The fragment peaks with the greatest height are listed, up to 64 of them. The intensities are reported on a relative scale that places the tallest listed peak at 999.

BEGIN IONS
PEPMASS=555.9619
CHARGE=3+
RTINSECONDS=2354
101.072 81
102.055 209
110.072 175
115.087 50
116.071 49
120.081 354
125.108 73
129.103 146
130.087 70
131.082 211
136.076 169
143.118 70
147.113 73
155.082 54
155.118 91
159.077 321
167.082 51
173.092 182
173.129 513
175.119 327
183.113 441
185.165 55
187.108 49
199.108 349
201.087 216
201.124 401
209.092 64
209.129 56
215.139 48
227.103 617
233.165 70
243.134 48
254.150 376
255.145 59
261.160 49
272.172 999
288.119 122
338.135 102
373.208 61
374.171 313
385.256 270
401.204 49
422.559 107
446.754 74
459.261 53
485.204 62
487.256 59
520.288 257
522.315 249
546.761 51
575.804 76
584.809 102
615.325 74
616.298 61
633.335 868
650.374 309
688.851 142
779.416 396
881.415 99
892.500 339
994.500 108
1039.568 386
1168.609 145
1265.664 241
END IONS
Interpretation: LSAEPEFLEQHIPR (prob. 99%)
Mods: none
Precursor mass error: +7.0 ppm
Backbone bonds with an ion: 11 of 13
Measured neutral mass: 1664.864 Da
Residues whose order the peaks leave open: L1-S2, A3-E4
Fragment ions: immonium Q = 101.072; immonium E = 102.055; immonium H = 110.072; immonium F = 120.081; SA-CO internal = 131.082; SA internal = 159.077; AE-CO internal = 173.092; a2 = 173.129; y1 = 175.119; b2-H2O = 183.113; EP-CO internal = 199.108; AE internal = 201.087; b2 = 201.124; EP-H2O internal = 209.092; LE-CO internal = 215.139; EP internal = 227.103; FL-CO internal = 233.165; LE internal = 243.134; b3-H2O = 254.150; y2-NH3 = 255.145; FL internal = 261.160; y2 = 272.172; SAE internal = 288.119; a4 = 373.208; PEF internal = 374.171; y3 = 385.256; b4 = 401.204; y7^2 = 446.754; PEFL internal = 487.256; y8^2 = 520.288; y4 = 522.315; y9-H2O^2 = 575.804; y9^2 = 584.809; PEFLE internal = 616.298; y10^2 = 633.335; y5 = 650.374; b12-H2O^2 = 688.851; y6 = 779.416; y7 = 892.500; y8 = 1039.568; y9 = 1168.609; y10 = 1265.664

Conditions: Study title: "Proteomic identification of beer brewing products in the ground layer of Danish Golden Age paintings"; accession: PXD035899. The sample: material: painting ground layer (canvas). Digestion protease: trypsin. Precursors were fragmented using HCD; instrument: Q Exactive HF.